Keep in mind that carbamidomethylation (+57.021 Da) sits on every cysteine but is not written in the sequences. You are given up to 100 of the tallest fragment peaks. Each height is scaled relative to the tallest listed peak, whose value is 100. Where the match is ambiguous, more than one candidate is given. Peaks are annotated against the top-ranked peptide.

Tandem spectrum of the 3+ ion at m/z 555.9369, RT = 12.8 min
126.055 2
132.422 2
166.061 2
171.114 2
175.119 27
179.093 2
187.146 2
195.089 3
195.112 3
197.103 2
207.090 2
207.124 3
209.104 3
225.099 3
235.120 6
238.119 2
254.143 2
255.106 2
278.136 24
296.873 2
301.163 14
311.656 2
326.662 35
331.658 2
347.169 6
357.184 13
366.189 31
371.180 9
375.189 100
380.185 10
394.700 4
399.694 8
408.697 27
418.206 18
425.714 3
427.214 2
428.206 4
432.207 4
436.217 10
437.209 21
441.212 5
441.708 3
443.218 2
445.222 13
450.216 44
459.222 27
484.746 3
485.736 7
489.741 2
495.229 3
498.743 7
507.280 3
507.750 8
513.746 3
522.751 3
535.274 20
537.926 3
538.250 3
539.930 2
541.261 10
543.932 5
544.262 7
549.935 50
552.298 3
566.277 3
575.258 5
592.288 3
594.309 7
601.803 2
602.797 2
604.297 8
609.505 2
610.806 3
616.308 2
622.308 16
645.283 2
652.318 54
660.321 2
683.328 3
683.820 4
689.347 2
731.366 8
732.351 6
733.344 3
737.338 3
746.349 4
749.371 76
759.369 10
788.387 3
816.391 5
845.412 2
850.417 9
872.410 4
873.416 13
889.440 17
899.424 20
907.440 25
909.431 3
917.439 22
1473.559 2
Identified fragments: 175.119 is y1 | 195.089 is HG internal | 195.112 is PP internal | 197.103 is HS-CO internal | 207.090 is HS-H2O internal | 207.124 is PH-CO internal | 209.104 is HA internal | 225.099 is HS internal | 235.120 is PH internal | 278.136 is y5²⁺ | 301.163 is b3 | 311.656 is b6²⁺ | 326.662 is y6²⁺ | 347.169 is y3 | 366.189 is y7-H2O²⁺ | 371.180 is b7-H2O²⁺ | 375.189 is y7²⁺ | 380.185 is b7²⁺ | 399.694 is b8-H2O²⁺ | 408.697 is b8²⁺ | 418.206 is y4 | 425.714 is y8²⁺ | 445.222 is y9-H2O²⁺ | 450.216 is b9-H2O²⁺ | 459.222 is b9²⁺ | 498.743 is b10-H2O²⁺ | 507.280 is a5 | 507.750 is b10²⁺ | 513.746 is y10-H2O²⁺ | 522.751 is y10²⁺ | 535.274 is b5 | 549.935 is precursor-H2O³⁺ | 566.277 is y11²⁺ | 575.258 is PPHAGD internal | 594.309 is a6 | 604.297 is b6-H2O | 622.308 is b6 | 652.318 is y6 | 660.321 is b13²⁺ | 683.328 is y13²⁺ | 731.366 is y7-H2O | 732.351 is y7-NH3 | 737.338 is b15-H2O²⁺ | 746.349 is b15²⁺ | 749.371 is y7 | 759.369 is b7 | 816.391 is b8 | 850.417 is y8 | 889.440 is y9-H2O | 899.424 is b9-H2O | 907.440 is y9 | 917.439 is b9
Best match: GSRPHSHGTPPHAGDR
Confidence: 99%
Chemical formula: C68H104N28O22; Theoretical neutral mass: 1664.7880 Da; Species: Dicentrarchus labrax; Precursor neutral mass: 1664.789 Da; Stretches of unproven order: G1-R3, P4-H5, G14-D15

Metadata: Taxon: Dicentrarchus labrax. enzyme=trypsin. Measurements were performed with Orbitrap Exploris 480 as the instrument.